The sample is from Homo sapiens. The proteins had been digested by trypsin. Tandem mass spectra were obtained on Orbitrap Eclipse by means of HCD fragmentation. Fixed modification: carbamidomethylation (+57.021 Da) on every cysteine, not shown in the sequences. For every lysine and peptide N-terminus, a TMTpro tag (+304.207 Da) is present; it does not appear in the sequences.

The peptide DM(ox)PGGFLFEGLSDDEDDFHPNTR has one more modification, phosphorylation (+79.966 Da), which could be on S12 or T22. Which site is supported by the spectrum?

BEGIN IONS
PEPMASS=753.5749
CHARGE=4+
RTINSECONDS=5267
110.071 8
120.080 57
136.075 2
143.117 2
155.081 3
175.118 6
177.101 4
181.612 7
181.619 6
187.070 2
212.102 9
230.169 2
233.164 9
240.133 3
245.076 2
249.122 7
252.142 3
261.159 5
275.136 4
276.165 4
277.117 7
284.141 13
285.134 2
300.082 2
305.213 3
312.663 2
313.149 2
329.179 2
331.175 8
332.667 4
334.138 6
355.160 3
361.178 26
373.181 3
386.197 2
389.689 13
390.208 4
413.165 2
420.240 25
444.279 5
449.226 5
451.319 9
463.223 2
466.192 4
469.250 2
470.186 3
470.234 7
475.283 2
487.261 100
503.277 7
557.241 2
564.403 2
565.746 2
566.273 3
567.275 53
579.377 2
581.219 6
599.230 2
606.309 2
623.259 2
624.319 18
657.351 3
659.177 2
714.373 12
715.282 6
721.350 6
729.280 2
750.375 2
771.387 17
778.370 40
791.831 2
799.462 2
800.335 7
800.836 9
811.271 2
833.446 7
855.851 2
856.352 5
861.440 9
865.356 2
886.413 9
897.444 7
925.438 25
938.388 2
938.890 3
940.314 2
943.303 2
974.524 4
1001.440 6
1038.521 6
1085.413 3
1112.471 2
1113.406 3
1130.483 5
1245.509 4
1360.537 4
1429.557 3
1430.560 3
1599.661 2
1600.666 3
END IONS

The fragment evidence, y(4) at 487.261, y(5) at 624.319 and y(6) at 771.387, agrees with S12 but not with T22. The modification is assigned to S12: DM(ox)PGGFLFEGLS(ph)DDEDDFHPNTR.

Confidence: 0.99
Fragment ions:
110.071: imm(H)
120.080: imm(F)
155.081: internal PG
175.118: y(1)
187.070: internal EG
212.102: internal PN
233.164: internal FL-CO
245.076: internal DE
249.122: internal FE-CO
261.159: internal FL
276.165: y(2)
277.117: internal FE
285.134: internal FH
305.213: whole tag
312.663: y(5)²⁺
313.149: internal PNT
334.138: internal FEG
373.181: y(3)-NH3
386.197: y(6)²⁺
390.208: y(3)
420.240: b(1)
469.250: y(4)-H2O
470.234: y(4)-NH3
487.261: y(4)
503.277: b(2)-CH4SO
565.746: y(9)²⁺
567.275: b(2)
606.309: y(5)-H2O
623.259: y(10)²⁺
624.319: y(5)
657.351: b(4)-CH4SO
714.373: b(5)-CH4SO
715.282: y(12)-H3PO4²⁺
721.350: b(4)
750.375: a(5)
771.387: y(6)
778.370: b(5)
800.335: y(14)-H3PO4²⁺
800.836: y(14)-H3PO4²⁺ M+1
861.440: b(6)-CH4SO
886.413: y(7)
897.444: a(6)
925.438: b(6)
938.388: y(16)-H3PO4²⁺
938.890: y(16)-H3PO4²⁺ M+1
974.524: b(7)-CH4SO
1001.440: y(8)
1038.521: b(7)
1112.471: y(9)-H2O
1130.483: y(9)
1245.509: y(10)
1360.537: y(11)
1429.557: y(12)-H3PO4
1430.560: y(12)-H3PO4 M+1
1599.661: y(14)-H3PO4
1600.666: y(14)-H3PO4 M+1